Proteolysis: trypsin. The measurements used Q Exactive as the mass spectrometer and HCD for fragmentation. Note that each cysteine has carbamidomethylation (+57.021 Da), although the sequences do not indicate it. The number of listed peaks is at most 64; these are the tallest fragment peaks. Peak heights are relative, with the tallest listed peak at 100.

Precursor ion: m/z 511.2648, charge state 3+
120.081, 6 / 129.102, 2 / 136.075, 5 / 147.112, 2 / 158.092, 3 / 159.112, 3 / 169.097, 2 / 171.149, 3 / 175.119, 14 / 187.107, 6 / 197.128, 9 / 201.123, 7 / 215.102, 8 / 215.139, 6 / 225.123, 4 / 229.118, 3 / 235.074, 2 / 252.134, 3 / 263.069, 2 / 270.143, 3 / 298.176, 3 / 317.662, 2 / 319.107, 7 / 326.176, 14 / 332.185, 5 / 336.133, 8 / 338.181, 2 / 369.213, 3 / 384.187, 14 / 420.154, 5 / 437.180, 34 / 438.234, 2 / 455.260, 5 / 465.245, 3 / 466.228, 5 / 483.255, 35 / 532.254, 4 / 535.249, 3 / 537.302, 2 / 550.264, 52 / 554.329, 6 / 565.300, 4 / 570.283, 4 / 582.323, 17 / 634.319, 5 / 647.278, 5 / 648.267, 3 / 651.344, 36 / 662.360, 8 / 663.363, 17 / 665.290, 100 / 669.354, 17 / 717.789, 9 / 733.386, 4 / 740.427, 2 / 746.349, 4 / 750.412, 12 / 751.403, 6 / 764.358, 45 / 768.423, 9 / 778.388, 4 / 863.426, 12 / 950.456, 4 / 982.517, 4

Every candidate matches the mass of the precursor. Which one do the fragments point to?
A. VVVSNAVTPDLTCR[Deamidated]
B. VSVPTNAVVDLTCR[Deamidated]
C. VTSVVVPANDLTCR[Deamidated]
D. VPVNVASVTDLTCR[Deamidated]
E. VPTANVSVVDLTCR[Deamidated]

E, VPTANVSVVDLTCR[Deamidated]. Matches (b and y ions) = 5 for A, 10 for B, 6 for C, 6 for D and 15 for E.

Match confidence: 0.85
Peak identities:
y2 +CR[Deamidated]	336.133
y3 +T	437.180
y4 +L	550.264
y5 +D	665.290
y6 +V	764.358
y7 +V	863.426
y8 +S	950.456
b2 +VP	197.128
b3 +T	298.176
b4 +A	369.213
b5 +N	483.255
b6 +V	582.323
b7 +S	669.354
b8 +V	768.423
b10 +VD	982.517
y1-H2O	158.092
y2-NH3	319.107
y3-NH3	420.154
y4-H2O	532.254
y5-H2O	647.278
y5-NH3	648.267
y6-H2O	746.349
b5-H2O	465.245
b5-NH3	466.228
b6-NH3	565.300
b7-H2O	651.344
b8-H2O	750.412
b8-NH3	751.403
a5	455.260
a6	554.329
a8	740.427
internal-VS-CO	159.112
internal-VS-H2O	169.097
internal-VS	187.107
internal-DL-CO	201.123
internal-VD	215.102
internal-LT	215.139
internal-DL	229.118
internal-PTA-H2O	252.134
internal-PTA	270.143
internal-PTAN	384.187
internal-PTANVS	570.283